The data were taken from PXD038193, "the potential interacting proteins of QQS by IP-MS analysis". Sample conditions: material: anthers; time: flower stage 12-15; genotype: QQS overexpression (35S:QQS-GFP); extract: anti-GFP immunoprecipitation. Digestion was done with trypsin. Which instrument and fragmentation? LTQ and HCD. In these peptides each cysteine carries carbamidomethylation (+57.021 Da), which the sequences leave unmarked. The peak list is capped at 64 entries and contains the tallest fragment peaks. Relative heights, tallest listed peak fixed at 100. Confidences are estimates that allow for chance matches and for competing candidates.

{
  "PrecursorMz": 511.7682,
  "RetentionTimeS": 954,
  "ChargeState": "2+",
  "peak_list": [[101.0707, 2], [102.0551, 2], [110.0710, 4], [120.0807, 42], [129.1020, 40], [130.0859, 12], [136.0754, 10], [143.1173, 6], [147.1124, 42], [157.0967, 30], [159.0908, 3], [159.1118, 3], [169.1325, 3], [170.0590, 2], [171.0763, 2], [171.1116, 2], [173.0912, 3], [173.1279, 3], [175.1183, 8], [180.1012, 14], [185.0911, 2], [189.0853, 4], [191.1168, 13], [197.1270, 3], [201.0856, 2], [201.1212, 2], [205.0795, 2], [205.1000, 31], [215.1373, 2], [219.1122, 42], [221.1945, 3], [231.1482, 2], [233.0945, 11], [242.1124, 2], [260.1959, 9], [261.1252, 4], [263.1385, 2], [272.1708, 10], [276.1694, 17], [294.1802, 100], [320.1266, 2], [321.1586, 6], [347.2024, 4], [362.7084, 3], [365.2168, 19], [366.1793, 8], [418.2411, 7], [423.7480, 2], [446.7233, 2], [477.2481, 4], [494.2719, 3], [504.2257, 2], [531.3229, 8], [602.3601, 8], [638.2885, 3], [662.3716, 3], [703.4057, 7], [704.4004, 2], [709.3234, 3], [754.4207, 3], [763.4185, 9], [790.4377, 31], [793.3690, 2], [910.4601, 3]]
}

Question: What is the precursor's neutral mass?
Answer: 1021.522 Da, calculated as (m/z − 1.00728) × 2.

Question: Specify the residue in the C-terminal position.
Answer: R, that is, arginine.

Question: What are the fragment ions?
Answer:
y1	175.1183
a2	205.1000
b2	233.0945
b3	320.1266
y3	347.2024
y4	418.2411
y5	531.3229
y6	602.3601
y7	703.4057
y8	790.4377

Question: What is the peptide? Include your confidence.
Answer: TMSTALAATR
Confidence: 99%

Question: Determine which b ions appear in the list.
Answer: b2 and b3.

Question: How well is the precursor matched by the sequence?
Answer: A theoretical m/z of 511.7686 puts the error at -0.8 ppm.